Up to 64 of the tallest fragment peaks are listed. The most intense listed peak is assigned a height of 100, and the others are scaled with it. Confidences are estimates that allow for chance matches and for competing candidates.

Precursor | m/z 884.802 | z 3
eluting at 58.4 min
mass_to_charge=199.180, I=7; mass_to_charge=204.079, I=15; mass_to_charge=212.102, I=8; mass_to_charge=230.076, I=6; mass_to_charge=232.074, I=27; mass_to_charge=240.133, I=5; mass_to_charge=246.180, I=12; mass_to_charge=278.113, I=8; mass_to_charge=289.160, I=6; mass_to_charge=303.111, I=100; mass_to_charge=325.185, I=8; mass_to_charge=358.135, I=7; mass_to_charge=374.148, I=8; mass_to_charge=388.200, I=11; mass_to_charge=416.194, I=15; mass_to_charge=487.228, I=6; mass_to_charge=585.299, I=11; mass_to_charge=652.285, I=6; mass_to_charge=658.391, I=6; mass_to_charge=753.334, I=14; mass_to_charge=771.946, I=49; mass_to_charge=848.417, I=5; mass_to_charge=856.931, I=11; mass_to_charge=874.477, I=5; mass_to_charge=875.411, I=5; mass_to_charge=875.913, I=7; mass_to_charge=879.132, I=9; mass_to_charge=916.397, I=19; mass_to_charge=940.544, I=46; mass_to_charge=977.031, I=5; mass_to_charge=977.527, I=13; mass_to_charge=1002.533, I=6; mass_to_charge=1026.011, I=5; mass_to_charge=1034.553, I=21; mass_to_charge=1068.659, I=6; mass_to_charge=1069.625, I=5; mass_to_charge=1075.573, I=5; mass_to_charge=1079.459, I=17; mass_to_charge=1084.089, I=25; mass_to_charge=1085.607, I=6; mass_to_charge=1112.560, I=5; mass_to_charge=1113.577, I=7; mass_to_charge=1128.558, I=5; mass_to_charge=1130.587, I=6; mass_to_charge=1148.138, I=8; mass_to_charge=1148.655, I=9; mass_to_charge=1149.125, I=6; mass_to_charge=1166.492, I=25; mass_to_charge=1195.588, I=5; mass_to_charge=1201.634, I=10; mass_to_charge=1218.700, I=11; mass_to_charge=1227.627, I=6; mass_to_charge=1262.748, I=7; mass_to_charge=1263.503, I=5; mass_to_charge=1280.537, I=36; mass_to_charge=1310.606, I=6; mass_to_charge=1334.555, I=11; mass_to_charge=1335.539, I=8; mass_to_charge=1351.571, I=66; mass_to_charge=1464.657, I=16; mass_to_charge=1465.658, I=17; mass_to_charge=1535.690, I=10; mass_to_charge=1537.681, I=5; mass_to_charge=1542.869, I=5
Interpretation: DNQKVDTEFSILGHKPVAANLEVK, very likely, 90%
Modified residues: none; Calculated mass: 2651.3919 Da; Intensity explained: 20%; Backbone bonds with an ion: 6 of 23; Protein: Apolipophorins (100120378, A0A7M7G5E8); Protein's organism: Nasonia vitripennis; Measured neutral mass: 2651.384 Da; Residues whose order the peaks leave open: D1-N2, D6-K15, P16-E22, V23-K24
Peaks accounted for:
* 230.08 = b2
* 246.18 = y2
* 358.14 = b3
* 585.30 = b5
* 848.42 = b15-NH3^2
* 856.93 = b15^2
* 879.13 = parent-NH3^3
* 940.54 = y9
* 1034.55 = y19^2
* 1075.57 = y20-NH3^2
* 1084.09 = y20^2
* 1130.59 = b21-H2O^2
* 1148.14 = y21^2

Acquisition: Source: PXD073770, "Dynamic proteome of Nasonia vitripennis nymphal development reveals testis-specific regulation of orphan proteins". Sample species: Nasonia vitripennis. Protease used: trypsin. Recorded on Q Exactive HF.